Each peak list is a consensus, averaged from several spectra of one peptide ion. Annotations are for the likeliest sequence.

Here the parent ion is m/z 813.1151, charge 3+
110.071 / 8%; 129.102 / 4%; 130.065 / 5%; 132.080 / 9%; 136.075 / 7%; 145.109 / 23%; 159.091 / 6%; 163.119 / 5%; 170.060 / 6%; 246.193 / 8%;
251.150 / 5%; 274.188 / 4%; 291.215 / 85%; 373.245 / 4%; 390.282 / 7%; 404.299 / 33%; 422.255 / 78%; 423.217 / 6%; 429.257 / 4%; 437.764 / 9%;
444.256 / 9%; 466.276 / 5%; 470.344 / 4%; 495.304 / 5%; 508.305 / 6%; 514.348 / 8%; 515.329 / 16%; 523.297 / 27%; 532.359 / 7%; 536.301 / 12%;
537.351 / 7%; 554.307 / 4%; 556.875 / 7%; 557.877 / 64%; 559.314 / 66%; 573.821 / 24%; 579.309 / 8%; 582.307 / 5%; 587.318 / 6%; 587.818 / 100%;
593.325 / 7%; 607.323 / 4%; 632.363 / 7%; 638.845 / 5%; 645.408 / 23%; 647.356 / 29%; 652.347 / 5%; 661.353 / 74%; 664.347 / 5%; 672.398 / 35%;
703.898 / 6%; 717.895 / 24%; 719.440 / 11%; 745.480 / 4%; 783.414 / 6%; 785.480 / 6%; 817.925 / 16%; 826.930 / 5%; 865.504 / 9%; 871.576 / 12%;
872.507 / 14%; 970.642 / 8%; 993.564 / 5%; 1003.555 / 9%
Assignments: [(110.07, "immonium H"), (145.11, "intact tag"), (251.15, "internal-LH"), (274.19, "y1-17"), (291.22, "y1"), (373.25, "b4^2+"), (422.26, "y2"), (437.76, "b5^2+"), (466.28, "b6^2+"), (515.33, "internal-IK[+144.1021]E"), (523.30, "b7^2+"), (559.31, "y3"), (579.31, "b8-17^2+"), (587.82, "b8^2+"), (632.36, "y9^2+"), (652.35, "b9-18^2+"), (661.35, "b9^2+"), (672.40, "y4"), (717.90, "b10^2+"), (745.48, "b4"), (783.41, "b11^2+"), (785.48, "y5"), (817.93, "b12-18^2+"), (826.93, "b12^2+"), (872.51, "y6"), (1003.56, "y7")]
Sequence: [+144.1021]-NTIK[+144.1021]EGNEFLMSILHMK[+144.1021] (prob. 99%)
Elemental formula: C100[13C]9H181N26[15N]3O29S2; Bond coverage: 13 of 16; Order taken from the database: N1-K4

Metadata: Sample organism: Plasmodium falciparum. Fragmentation type: HCD.